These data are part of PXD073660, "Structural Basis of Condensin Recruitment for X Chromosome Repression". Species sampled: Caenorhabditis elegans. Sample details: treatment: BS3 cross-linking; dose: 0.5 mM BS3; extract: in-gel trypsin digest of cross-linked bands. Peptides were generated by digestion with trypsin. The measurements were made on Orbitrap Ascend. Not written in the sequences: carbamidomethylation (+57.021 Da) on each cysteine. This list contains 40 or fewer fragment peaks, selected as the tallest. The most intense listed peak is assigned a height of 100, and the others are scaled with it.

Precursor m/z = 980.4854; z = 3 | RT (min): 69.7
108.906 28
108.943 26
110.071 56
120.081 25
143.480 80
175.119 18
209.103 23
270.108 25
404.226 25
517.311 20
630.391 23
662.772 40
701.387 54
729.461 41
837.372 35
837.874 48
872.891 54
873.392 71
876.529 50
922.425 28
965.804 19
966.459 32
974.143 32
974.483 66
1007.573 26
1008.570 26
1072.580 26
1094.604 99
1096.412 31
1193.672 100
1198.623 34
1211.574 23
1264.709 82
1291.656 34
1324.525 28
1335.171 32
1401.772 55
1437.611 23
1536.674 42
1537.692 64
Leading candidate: [Dimethyl]-NESGEDHSVDVELVHAVSMFVILTQR
ID confidence: uncertain, 40%
Observed mass: 2938.434 Da
Assigned peaks:
m/z 110.071: imm(H)
m/z 120.081: imm(F)
m/z 175.119: y1+
m/z 209.103: internal HA
m/z 404.226: y3+
m/z 517.311: y4+
m/z 630.391: y5+
m/z 701.387: y12++
m/z 729.461: y6+
m/z 876.529: y7+
m/z 974.483: parent-H2O+++
m/z 1007.573: y8+
m/z 1008.570: y8+ isotope
m/z 1094.604: y9+
m/z 1193.672: y10+
m/z 1264.709: y11+
m/z 1401.772: y12+